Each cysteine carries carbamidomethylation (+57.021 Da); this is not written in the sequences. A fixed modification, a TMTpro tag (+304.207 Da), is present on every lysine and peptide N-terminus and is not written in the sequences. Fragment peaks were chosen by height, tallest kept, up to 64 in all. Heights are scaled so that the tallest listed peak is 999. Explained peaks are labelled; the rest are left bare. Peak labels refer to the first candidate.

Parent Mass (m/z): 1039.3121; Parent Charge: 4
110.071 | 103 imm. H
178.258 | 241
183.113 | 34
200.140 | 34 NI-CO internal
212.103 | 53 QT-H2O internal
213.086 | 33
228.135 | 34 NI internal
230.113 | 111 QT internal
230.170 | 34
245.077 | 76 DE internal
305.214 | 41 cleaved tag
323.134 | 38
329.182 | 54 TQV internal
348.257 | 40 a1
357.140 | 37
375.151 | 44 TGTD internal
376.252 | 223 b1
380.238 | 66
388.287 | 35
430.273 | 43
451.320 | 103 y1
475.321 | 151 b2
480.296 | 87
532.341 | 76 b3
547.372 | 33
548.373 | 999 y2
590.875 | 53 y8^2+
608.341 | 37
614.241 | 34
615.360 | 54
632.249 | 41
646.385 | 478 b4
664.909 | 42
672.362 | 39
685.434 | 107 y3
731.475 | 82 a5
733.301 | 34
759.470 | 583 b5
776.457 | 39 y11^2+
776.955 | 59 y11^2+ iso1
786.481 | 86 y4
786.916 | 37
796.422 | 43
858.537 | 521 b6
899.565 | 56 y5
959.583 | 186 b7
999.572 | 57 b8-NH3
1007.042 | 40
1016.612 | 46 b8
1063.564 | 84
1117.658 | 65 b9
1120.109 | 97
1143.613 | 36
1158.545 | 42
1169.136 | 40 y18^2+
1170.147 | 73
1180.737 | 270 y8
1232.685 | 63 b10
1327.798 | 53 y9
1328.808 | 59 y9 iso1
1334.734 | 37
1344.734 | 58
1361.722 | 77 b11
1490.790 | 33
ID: AVGNIVTGTDEQTQVVLNCDALSHFPALLTHPK
Reliability: 99%
Mods: only the fixed ones | Theoretical neutral mass: 4153.2127 Da | Share of listed intensity explained: 77% | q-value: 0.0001 | Organism: Mus musculus | Precursor neutral mass: 4153.219 Da | Stretches of unproven order: Q12-V15, V16-L22, S23-H24, P26-L28

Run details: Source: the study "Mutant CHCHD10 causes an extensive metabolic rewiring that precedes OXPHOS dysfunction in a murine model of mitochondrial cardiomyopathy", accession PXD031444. Species sampled: Mus musculus. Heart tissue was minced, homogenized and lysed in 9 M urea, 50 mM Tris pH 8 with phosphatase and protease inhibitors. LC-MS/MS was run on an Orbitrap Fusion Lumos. The digest was prepared with trypsin. For these measurements the instrument was Orbitrap Fusion Lumos and fragmentation was done by HCD.